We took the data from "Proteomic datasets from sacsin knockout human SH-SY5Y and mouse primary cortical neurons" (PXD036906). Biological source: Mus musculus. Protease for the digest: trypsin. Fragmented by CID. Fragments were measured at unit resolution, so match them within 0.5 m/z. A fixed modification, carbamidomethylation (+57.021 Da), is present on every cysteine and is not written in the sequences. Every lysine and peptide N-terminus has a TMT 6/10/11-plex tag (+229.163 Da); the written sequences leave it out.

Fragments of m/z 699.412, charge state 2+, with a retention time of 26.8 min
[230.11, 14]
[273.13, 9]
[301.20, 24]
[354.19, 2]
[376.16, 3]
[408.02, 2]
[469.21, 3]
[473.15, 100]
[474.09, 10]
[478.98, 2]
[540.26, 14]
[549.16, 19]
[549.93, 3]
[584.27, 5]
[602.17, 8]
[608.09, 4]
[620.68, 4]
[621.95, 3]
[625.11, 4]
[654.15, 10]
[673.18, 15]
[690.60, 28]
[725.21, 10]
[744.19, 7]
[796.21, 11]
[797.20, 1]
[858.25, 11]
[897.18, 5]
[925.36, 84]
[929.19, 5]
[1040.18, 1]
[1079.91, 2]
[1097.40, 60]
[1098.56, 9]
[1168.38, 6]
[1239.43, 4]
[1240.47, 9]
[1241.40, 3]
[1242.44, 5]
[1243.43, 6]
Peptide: APAANAAEPK (confidence 99%)
PTMs: only the fixed ones | Formula: C56[13C]8H106N14[15N]2O18 | Calculated mass: 1396.8080 Da | Cleavages seen: 8 of 9 | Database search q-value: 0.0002 | Protein match: Inositol polyphosphate-5-phosphatase F (Inpp5f, A0A0J9YU13) | Protein's organism: Mus musculus | Precursor neutral mass: 1396.809 Da
Fragment assignments: 376.16 (y_1) | 473.15 (y_2) | 602.17 (y_3) | 673.18 (y_4) | 744.19 (y_5) | 858.25 (y_6) | 929.19 (y_7) | 1097.40 (y_9) | 549.16 (y_9^2) | 301.20 (b_1) | 469.21 (b_3) | 654.15 (b_5) | 725.21 (b_6) | 796.21 (b_7) | 925.36 (b_8) | 584.27 (y_3-H2O) | 273.13 (a_1) | 540.26 (b_4 or y_9-H2O^2) | 474.09 (y_2+i) | 797.20 (b_7+i) | 1098.56 (y_9+i)